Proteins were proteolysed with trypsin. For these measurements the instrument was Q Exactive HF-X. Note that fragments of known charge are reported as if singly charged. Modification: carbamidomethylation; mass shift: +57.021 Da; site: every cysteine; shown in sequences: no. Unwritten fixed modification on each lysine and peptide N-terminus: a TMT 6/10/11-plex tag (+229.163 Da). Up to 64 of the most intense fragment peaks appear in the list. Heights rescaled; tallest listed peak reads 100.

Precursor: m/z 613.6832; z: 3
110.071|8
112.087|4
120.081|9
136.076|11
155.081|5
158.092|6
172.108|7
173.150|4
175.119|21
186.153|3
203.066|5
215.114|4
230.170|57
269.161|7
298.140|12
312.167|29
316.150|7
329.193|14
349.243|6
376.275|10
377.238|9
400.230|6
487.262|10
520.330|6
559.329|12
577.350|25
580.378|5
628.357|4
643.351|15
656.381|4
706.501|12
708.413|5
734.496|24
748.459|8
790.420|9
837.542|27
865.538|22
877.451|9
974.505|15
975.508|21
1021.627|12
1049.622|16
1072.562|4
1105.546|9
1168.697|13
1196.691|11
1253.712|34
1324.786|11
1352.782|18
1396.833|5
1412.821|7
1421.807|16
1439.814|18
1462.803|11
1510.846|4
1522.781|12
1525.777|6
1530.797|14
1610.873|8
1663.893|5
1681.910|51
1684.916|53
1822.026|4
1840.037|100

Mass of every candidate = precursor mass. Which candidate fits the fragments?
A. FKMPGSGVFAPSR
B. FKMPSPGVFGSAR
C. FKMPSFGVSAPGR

Choice C, FKMPSFGVSAPGR.

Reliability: firm, 99%
Assigned peaks:
ion	m/z
imm. R-NH3	112.087
imm. F	120.081
int(PG)	155.081
y1-NH3	158.092
y1	175.119
y2-NH3	215.114
tag ion	230.170
y3-NH3	312.167
y3	329.193
a1	349.243
b1	377.238
y4	400.230
y5	487.262
y7	643.351
a2	706.501
b2	734.496
y8	790.420
a3	837.542
b3	865.538
y9	877.451
y10	974.505
a5	1021.627
b5	1049.622
y11	1105.546
a6	1168.697
b6	1196.691
b7	1253.712
a8	1324.786
b8	1352.782
b9-H2O	1421.807
b9	1439.814
y12	1462.803
b10	1510.846